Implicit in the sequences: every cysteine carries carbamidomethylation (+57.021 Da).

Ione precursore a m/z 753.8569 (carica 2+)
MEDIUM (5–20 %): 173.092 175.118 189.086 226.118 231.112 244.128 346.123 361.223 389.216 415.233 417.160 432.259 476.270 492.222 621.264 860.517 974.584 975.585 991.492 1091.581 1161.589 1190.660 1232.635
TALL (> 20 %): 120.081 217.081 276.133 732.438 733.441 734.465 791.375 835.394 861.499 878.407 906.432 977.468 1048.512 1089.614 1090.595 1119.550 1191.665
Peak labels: [(175.12, "y_1"), (189.09, "a_2"), (217.08, "b_2"), (226.12, "internal AAT-H2O"), (244.13, "internal AAT"), (346.12, "b_3"), (417.16, "b_4"), (492.22, "y_4"), (621.26, "y_5"), (835.39, "y_7"), (906.43, "y_8"), (977.47, "y_9"), (1161.59, "y_11")]
Call: SEEALAATIEGMER (confident)
Modified residues: none
Chemical formula: C61H103N17O25S
Monoisotopic mass: 1505.7032 Da
Matched intensity: 27%
Bond coverage: 9 of 13
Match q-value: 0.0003
Measured neutral mass: 1505.699 Da
Further peaks fit a co-eluting peptide: GAFLAGLSGEEESLK (2+), giving b_3 276.13, b_4 389.22, y_4 476.27, y_7 791.38, y_8 878.41, y_9 991.49, y_10 1048.51, y_11 1119.55, y_12 1232.64

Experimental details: The sample material stems from Segatella baroniae B14. Experimental condition: strain: B14; material: cells; medium: M2-B. Proteolysis: trypsin. Acquired on Q Exactive HF with HCD.